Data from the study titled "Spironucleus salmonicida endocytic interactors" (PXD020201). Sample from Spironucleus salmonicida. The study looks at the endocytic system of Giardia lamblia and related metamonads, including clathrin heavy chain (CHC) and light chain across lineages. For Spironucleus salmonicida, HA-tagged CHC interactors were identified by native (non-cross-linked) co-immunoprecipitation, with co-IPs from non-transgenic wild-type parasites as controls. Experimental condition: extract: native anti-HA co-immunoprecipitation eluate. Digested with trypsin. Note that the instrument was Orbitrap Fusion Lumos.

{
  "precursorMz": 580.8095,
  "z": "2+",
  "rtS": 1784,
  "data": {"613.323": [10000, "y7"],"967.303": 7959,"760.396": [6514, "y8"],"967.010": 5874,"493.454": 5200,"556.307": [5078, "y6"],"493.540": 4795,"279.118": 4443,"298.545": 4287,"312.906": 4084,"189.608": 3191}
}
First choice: GVLMFGPPGTGK (90%)
Elemental formula: C53H85N13O14S
Calculated mass: 1159.6060 Da
Error: -1.3 ppm
Matched intensity: 35%
From protein: Katanin (p60) (SS50377_12613, V6M291)